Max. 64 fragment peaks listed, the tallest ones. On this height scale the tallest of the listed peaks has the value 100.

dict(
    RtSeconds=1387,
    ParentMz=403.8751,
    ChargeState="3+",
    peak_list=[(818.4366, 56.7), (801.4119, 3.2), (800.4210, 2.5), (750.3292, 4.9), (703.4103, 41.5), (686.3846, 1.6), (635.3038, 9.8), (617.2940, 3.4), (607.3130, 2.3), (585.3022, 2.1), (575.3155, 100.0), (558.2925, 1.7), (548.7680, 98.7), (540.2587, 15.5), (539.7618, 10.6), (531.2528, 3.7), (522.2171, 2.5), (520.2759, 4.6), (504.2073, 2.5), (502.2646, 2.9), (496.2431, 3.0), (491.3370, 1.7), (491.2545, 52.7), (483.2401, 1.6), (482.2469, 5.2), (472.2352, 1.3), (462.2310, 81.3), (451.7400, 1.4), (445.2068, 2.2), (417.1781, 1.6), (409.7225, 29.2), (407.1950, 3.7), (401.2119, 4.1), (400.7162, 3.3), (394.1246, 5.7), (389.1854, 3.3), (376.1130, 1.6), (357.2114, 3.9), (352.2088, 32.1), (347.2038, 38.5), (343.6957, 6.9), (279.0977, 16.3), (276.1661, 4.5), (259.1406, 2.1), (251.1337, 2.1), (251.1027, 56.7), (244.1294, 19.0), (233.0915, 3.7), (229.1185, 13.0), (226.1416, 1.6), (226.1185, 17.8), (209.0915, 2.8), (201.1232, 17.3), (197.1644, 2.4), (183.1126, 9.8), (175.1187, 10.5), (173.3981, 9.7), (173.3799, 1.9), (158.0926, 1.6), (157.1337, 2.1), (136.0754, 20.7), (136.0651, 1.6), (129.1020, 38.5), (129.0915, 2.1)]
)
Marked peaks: 136.08 immonium Y, 158.09 y1-NH3, 175.12 y1, 201.12 a2, 229.12 b2, 244.13 internal-DK, 251.10 internal-DY-CO, 259.14 y2-NH3, 276.17 y2, 279.10 internal-DY, 343.70 y6-NH3++, 347.20 y3, 352.21 y6++, 357.21 internal-DKI, 394.12 internal-DYD, 400.72 y7-H2O++, 401.21 y7-NH3++, 407.20 internal-YDK, 409.72 y7++, 445.21 y4-NH3, 462.23 y4, 482.25 y8-H2O++, 491.25 y8++, 520.28 internal-YDKI, 522.22 internal-DYDK, 539.76 y9-H2O++, 540.26 y9-NH3++, 548.77 y9++, 558.29 y5-NH3, 575.32 y5, 607.31 a5, 617.29 b5-H2O, 635.30 b5, 686.38 y6-NH3, 703.41 y6, 800.42 y7-H2O, 801.41 y7-NH3, 818.44 y7
Interpretation: IDYDKIDATR
Estimated confidence: 99%
Modified residues: none | Molecular formula: C52H84N14O19 | Theoretical neutral mass: 1208.6037 Da | Bond coverage: 9 of 9 | Protein's organism: Ferrimicrobium acidiphilum | Stretches of unproven order: none

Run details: This one is from Ferrimicrobium acidiphilum DSM 19497. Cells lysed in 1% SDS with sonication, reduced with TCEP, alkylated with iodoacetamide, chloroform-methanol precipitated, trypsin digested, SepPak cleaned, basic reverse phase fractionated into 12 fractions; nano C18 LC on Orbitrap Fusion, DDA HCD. Conditions of this sample: run type: fraction series; strain: DSM 19497; material: cells; fraction: basic reverse phase fraction 05. Protein digestion was performed with trypsin. These are HCD spectra acquired on Orbitrap Fusion.